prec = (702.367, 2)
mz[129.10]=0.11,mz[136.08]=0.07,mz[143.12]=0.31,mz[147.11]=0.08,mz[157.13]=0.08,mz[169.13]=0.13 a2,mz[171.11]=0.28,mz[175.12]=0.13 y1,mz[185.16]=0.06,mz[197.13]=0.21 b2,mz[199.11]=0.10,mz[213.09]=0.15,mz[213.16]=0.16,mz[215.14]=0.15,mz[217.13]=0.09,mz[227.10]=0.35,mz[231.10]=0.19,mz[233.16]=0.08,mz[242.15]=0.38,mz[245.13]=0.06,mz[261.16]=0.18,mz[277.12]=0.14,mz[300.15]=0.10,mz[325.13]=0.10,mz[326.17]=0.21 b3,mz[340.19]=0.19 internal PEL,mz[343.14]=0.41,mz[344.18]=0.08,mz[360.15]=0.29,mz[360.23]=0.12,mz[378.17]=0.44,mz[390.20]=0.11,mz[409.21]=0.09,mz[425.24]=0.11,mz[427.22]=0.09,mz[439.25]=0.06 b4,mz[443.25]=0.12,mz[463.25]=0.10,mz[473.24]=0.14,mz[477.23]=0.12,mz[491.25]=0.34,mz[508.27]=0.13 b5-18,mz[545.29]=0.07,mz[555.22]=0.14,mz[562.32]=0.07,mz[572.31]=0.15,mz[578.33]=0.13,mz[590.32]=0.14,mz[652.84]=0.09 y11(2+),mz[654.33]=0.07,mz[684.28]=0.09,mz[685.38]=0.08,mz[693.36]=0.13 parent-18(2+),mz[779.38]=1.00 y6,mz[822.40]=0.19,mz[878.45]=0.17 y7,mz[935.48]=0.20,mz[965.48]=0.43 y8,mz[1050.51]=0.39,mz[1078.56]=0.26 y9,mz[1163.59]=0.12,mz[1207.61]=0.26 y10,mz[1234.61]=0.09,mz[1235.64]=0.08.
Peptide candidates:
1. VPELSVPSFSWR, 99%
Modifications: none
Formula: C66H98N16O18
Calculated monoisotopic mass: 1402.7245 Da
Share of listed intensity explained: 30%
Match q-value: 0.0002
Source protein: Metallophosphoesterase 1 (MPPE1, Q53F39)
Protein positions: 316-327
Observed mass: 1402.719 Da

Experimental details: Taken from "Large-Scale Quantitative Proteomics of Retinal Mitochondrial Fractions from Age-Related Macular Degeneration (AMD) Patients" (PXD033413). Material from Homo sapiens was analysed. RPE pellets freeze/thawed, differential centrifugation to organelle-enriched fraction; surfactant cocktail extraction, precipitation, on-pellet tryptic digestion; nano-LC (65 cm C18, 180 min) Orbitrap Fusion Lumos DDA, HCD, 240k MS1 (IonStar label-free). Sample details: material: retinal pigment epithelium, organelle-enriched fraction; clinical group: early AMD (Minnesota Grading System stage 2). Digestion protease: trypsin. Spectrometer: Orbitrap Fusion Lumos.